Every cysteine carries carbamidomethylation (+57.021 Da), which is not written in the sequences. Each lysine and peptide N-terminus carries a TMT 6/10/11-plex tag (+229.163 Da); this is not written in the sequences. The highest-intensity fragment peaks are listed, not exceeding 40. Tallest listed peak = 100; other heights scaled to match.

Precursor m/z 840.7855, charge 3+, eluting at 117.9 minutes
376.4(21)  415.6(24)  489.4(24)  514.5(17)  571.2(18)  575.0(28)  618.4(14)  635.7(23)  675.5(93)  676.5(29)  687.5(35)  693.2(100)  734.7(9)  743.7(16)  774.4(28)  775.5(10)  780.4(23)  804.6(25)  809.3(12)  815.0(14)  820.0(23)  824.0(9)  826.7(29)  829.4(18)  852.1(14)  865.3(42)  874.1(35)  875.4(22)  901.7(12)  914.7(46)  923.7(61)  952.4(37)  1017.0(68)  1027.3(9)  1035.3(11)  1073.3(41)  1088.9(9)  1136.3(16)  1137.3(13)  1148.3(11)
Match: DRNVDVVLEDTCTVGEIK
Chance of being right: 99%
PTMs: only the fixed ones; Calculated monoisotopic mass: 2519.3307 Da; Mass error: +1.6 ppm; Cleavages seen: 13 of 17; Protein: FAS-associated factor 1 (FAF1, Q9UNN5); Measured neutral mass: 2519.335 Da; Residues whose order the peaks leave open: R2-D5
Annotation: 376.4 [y1 +K]; 489.4 [y2 +I]; 618.4 [y3 +E]; 675.5 [y4 +G]; 774.4 [y5 +V]; 875.4 [y6 +T]; 1088.9 [y17++]; 829.4 [b5]; 415.6 [b5++]; 514.5 [b7++ +VV]; 571.2 [b8++ +L]; 635.7 [b9++ +E]; 693.2 [b10++ +D]; 743.7 [b11++ +T]; 874.1 [b13++ +CT]; 923.7 [b14++ +V]; 952.4 [b15++ +G]; 1017.0 [b16++ +E]; 1073.3 [b17++ +I]; 914.7 [b14-H2O++]; 676.5 [y4 iso1]; 775.5 [y5 iso1]

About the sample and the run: The specimen is from Homo sapiens. Conditions of this sample: run type: fraction series; material: hiPSC-derived pancreatic endocrine cells and adult pancreatic islets (mixed in TMT pool); extract: basic pH reversed-phase peptide fraction. The protease here was trypsin. Fragmentation was carried out by CID, with Orbitrap Fusion as the instrument. Expect fragment mass errors of up to 0.5 m/z.